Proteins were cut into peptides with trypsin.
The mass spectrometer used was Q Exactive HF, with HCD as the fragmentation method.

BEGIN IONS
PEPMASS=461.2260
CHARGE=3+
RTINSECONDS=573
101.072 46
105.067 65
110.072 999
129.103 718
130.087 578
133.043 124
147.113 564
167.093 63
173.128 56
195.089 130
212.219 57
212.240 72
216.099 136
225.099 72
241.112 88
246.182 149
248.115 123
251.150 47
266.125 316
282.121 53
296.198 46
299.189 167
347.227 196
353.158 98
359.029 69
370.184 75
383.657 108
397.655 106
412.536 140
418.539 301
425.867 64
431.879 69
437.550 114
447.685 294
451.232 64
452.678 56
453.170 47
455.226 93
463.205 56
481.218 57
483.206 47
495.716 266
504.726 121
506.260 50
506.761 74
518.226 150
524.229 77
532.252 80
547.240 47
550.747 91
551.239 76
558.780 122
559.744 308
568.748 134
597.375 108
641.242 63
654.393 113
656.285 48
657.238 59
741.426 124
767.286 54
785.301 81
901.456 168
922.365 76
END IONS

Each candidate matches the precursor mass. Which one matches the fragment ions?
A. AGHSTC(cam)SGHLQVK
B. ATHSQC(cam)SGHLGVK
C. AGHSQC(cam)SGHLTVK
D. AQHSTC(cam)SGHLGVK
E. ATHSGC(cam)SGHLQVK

Choice C, AGHSQC(cam)SGHLTVK. Per candidate, the matched b and y ions number 7 for A, 3 for B, 19 for C, 3 for D and 4 for E.

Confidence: 99%
Peak labels: imm H 110.072, y1-H2O 129.103, y1-NH3 130.087, y1 147.113, b3 266.125, b11-H2O^2 559.744, y11^3 418.539, y3 347.227, y8 901.456, y5^2 299.189, b10^2 518.226, y2 246.182, int SQ 216.099, b11^2 568.748, int GH 195.089, imm C(cam) 133.043, y7 741.426, b3-H2O 248.115, y10^2 558.780, y12^3 437.550, y6 654.393, y5 597.375, b4 353.158, prec-H2O^3 455.226, b5^2 241.112, b8 785.301, b9 922.365, int HS 225.099, y8^2 451.232, int GH-CO 167.093, b6 641.242, b5 481.218, b5-H2O 463.205, b9-H2O^2 452.678, b8-H2O 767.286, int GHS 282.121, y9-H2O^2 506.260, b9-NH3^2 453.170, int HL 251.150, a2 101.072